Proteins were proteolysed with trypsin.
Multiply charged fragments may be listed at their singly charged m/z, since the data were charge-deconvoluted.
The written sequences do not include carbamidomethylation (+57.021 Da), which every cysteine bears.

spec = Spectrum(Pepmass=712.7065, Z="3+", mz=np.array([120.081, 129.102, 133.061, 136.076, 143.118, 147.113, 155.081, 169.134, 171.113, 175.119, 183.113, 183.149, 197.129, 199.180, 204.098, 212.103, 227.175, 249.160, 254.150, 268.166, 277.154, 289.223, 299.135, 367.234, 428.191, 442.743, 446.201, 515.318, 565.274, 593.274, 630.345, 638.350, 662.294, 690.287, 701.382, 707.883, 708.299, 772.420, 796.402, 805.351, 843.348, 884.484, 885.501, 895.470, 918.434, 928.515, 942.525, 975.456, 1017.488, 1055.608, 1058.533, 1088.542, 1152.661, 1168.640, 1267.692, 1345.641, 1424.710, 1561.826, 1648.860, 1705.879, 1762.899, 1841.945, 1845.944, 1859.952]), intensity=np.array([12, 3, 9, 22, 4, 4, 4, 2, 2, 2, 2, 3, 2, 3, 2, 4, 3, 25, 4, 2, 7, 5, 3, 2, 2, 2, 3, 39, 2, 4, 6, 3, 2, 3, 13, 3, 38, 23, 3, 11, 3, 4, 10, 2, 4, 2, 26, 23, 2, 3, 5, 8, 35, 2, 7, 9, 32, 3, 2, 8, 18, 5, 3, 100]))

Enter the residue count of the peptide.
20 residues in total.

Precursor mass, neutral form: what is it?
Using (m/z − 1.00728) × 3, the mass is 2135.098 Da.

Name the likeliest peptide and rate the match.
LYPGGSFFDPLGLAADPEK[Methyl]K (prob. 85%)

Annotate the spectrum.
120.081  immonium F
129.102  y1-H2O
136.076  immonium Y
143.118  int(LG-CO)
147.113  y1
155.081  int(PG)
171.113  int(LG)
212.103  int(PGG)
249.160  a2
268.166  int(PLG)
277.154  b2
289.223  y2
299.135  int(PGGS)
446.201  int(PGGSF)
515.318  y4
593.274  int(PGGSFF)
630.345  y5
701.382  y6
707.883  y13++
772.420  y7
885.501  y8
942.525  y9
1055.608  y10
1152.661  y11
1267.692  y12
1561.826  y14
1648.860  y15
1705.879  y16
1762.899  y17
1841.945  y18-H2O
1859.952  y18

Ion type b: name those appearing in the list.
b2.

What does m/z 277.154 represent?
Ion b2 is the peak at m/z 277.154: the first 2 residues (LY), charge 1+.